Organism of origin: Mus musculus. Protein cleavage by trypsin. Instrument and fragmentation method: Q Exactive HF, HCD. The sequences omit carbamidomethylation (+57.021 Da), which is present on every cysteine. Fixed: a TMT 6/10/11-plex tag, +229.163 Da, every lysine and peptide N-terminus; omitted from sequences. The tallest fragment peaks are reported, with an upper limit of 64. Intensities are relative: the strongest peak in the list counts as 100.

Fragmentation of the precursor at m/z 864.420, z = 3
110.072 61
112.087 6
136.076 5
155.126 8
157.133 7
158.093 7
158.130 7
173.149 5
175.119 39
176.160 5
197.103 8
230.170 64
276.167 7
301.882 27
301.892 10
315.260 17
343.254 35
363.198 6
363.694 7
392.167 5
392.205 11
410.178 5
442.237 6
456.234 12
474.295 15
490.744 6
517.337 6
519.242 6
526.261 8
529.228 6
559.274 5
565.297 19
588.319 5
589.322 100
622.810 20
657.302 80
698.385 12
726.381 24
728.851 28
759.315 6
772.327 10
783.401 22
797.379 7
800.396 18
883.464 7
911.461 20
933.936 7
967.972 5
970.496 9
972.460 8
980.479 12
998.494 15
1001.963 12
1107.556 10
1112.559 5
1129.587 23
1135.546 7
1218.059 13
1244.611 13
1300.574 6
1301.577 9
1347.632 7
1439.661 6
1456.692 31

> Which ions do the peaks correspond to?
175.119 -> y1, 276.167 -> y2, 363.198 -> y3, 526.261 -> y4, 657.302 -> y5, 772.327 -> y6, 1129.587 -> y7, 565.297 -> y7^2, 1244.611 -> y8, 622.810 -> y8^2, 1456.692 -> y10, 728.851 -> y10^2, 797.379 -> y11^2, 1001.963 -> y15^2, 343.254 -> b1, 474.295 -> b2, 589.322 -> b3, 726.381 -> b4, 363.694 -> b4^2, 783.401 -> b5, 392.205 -> b5^2, 911.461 -> b6, 456.234 -> b6^2, 998.494 -> b7, 1135.546 -> b8, 1347.632 -> b10, 967.972 -> b13^2, 158.093 -> y1-NH3, 1112.559 -> y7-NH3, 1439.661 -> y10-NH3, 980.479 -> b7-H2O, 490.744 -> b7-H2O^2, 559.274 -> b8-H2O^2, 315.260 -> a1, 698.385 -> a4, 883.464 -> a6, 970.496 -> a7, 1107.556 -> a8, 410.178 -> int(HGQS), 588.319 -> int(DDK), 800.396 -> int(PDDKD), 110.072 -> imm H, 112.087 -> imm R-NH3, 136.076 -> imm Y, 230.170 -> whole tag

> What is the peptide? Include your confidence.
LMDHGQSHPDDKDMYSTR
Estimated confidence: 99%

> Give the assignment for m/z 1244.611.
The annotation at m/z 1244.611 is y8, which stands for the last 8 residues (DKDMYSTR), charge 1+.

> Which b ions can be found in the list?
b1, b2, b3, b4, b5, b6, b7, b8, b10 and b13.